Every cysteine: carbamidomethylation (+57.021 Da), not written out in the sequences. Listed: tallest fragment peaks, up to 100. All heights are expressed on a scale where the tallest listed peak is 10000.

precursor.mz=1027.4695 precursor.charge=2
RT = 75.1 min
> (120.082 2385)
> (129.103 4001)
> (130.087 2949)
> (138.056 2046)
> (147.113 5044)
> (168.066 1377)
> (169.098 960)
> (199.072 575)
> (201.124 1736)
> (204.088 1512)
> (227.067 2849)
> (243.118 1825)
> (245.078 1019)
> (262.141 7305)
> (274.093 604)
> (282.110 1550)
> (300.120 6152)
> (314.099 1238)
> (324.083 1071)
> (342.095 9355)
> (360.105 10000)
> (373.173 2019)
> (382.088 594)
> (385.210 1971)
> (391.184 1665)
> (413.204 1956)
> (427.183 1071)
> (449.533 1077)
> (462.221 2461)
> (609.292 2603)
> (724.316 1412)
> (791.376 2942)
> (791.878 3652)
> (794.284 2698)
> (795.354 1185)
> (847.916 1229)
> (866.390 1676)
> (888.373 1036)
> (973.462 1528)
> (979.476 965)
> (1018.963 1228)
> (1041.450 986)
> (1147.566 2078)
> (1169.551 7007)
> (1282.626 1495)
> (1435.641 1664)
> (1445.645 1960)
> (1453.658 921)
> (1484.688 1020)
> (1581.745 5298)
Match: EDDLPSDLPALAADFAEDK and a sodium ion in place of a proton (+21.982 Da), position not fixed by the fragments 0.90
Source protein: Albumin (ALB, P35747)
Species: Equus caballus
Precursor neutral mass: 2052.924 Da
Interpreted peaks: 360.11 (b3), 342.10 (b3-H2O), 262.14 (y2), 1581.75 (y15), 147.11 (y1), 129.10 (y1-H2O), 791.88 (y15++ M+1), 130.09 (y1-NH3), 791.38 (y15++), 227.07 (b2-H2O), 794.28 (b7), 609.29 (y5), 462.22 (y4), 120.08 (imm F), 1147.57 (y11), 373.17 (y3-H2O), 1445.65 (b14), 413.20 (int. DLPS), 866.39 (y8), 391.18 (y3), 724.32 (y6), 847.92 (y16++), 1018.96 (parent-NH3++), 795.35 (y7), 1484.69 (y14), 245.08 (b2), 979.48 (y9), 169.10 (int. PA)

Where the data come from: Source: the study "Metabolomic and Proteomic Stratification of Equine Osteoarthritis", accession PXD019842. The sample was taken from Equus caballus. The proteins had been digested by trypsin. Measured on Q Exactive.